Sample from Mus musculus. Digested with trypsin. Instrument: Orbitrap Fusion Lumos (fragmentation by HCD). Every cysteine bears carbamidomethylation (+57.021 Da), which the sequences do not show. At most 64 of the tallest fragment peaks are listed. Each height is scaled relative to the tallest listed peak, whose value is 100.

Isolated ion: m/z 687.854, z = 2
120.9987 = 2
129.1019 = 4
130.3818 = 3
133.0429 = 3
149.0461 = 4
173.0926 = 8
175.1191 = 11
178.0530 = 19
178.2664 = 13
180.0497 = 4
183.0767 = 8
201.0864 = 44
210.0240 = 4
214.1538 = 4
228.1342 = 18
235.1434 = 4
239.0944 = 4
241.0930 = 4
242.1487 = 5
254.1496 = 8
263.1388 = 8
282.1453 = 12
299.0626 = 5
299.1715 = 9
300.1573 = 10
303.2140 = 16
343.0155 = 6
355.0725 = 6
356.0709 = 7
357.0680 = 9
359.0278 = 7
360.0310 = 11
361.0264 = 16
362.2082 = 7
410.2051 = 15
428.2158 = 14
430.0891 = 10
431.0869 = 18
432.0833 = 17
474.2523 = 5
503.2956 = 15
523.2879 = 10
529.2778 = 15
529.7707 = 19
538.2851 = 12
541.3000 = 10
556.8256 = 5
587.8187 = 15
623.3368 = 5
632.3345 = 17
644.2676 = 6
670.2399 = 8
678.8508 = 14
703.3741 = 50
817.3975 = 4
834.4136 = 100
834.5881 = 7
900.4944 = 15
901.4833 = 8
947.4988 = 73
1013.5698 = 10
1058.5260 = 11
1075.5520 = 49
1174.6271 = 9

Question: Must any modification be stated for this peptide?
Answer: No.

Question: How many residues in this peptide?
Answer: It has 12 residues.

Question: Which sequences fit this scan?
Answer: EAVQLMAEAEKR - almost certain, 99%

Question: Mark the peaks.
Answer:
173.0926,a_2
175.1191,y_1
183.0767,b_2-H2O
201.0864,b_2
214.1538,int. QL-CO
228.1342,int. VQ
242.1487,int. QL
282.1453,b_3-H2O
299.1715,int. AVQ
300.1573,b_3
303.2140,y_2
410.2051,b_4-H2O
428.2158,b_4
474.2523,y_8²⁺
503.2956,y_4
523.2879,b_5-H2O
529.2778,y_9-H2O²⁺
529.7707,y_9-NH3²⁺
538.2851,y_9²⁺
541.3000,b_5
587.8187,y_10²⁺
623.3368,y_11²⁺
632.3345,y_5
678.8508,precursor-H2O²⁺
703.3741,y_6
817.3975,y_7-NH3
834.4136,y_7
947.4988,y_8
1058.5260,y_9-NH3
1075.5520,y_9
1174.6271,y_10

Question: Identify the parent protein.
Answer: Beta-soluble NSF attachment protein (Napb, P28663), residues 9 to 20.

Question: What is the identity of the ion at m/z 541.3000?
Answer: The peak at m/z 541.3000 is assigned to b_5, which represents the first 5 residues (EAVQL), charge 1+.

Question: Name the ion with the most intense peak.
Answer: Ion y_7 is the peak at m/z 834.4136: the last 7 residues (MAEAEKR), charge 1+.